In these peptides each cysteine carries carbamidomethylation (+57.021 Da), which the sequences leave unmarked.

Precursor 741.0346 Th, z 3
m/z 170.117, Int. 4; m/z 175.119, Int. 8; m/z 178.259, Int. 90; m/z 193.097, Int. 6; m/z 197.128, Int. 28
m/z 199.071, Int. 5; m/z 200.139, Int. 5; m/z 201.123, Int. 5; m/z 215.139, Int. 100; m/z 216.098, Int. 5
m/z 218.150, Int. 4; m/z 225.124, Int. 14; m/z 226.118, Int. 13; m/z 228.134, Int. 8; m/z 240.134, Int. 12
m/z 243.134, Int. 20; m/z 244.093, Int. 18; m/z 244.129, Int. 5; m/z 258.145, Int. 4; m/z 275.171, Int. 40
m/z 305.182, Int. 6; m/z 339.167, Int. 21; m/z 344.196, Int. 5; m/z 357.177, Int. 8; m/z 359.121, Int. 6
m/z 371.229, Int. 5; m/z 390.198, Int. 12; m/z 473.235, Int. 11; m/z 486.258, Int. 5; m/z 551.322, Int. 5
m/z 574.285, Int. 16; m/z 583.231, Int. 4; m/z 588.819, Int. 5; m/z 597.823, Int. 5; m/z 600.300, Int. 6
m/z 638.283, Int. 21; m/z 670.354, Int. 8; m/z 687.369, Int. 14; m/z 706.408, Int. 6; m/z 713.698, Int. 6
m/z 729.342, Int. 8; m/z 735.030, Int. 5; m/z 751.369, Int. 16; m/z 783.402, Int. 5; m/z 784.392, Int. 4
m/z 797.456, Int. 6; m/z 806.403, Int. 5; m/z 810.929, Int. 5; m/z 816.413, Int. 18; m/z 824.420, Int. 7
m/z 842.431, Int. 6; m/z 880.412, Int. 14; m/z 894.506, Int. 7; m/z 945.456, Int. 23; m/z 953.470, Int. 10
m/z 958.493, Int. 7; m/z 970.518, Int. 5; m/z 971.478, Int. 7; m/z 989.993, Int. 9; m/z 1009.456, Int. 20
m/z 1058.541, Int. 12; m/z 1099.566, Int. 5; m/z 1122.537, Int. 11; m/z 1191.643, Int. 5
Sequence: ELNEDKLEKLEELTM[Oxidation]DGAK, probability 0.99
PTMs: oxidation on M15
Elemental formula: C93H157N23O37S
Calculated monoisotopic mass: 2220.0831 Da
Precursor mass error: -0.5 ppm
Bond coverage: 14 of 18
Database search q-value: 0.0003
Protein: Nucleolar protein 56 (NOP56, O00567)
Protein positions: 222-240
Neutral mass: 2220.082 Da
Order not shown by the fragments: E1-L2, E4-D5, T14-M15, A18-K19
Explained peaks:
215.139 → a2
275.171 → y3
945.456 → y9-CH4SO
339.167 → b3-H2O
638.283 → y6
243.134 → b2
1009.456 → y9
244.093 → int(NE)
816.413 → y8-CH4SO
574.285 → y6-CH4SO
751.369 → y7
687.369 → y7-CH4SO
225.124 → b2-H2O
880.412 → y8
390.198 → y4
1058.541 → y10-CH4SO
1122.537 → y10
473.235 → y5-CH4SO
953.470 → b8-H2O
989.993 → y17++
729.342 → b6
228.134 → int(LN)
357.177 → b3
971.478 → b8
824.420 → b7-H2O
359.121 → int(NED)
842.431 → b7
216.098 → int(NE-CO)
200.139 → y2-H2O
244.129 → int(DK)
371.229 → int(KLE)
201.123 → y2-NH3
810.929 → y14++
486.258 → int(EDKL)
735.030 → prec-H2O+++
1099.566 → b9
783.402 → b13-H2O++
597.823 → b10-H2O++
258.145 → y3-NH3
583.231 → b5-H2O
218.150 → y2

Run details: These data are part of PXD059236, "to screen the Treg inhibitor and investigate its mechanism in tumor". The sample material stems from Homo sapiens. Sample conditions: strain: HEK293T expressing RUNX1-Clu-Myc; genotype: overexpression of RUNX1-Clu-Myc; treatment: MG132 then Lanatoside C; dose: MG132 5 µM; time: MG132 1 h, then Lanatoside C 6 h. Digestion protease: trypsin. Note that the data were acquired on Orbitrap Fusion Lumos with HCD fragmentation.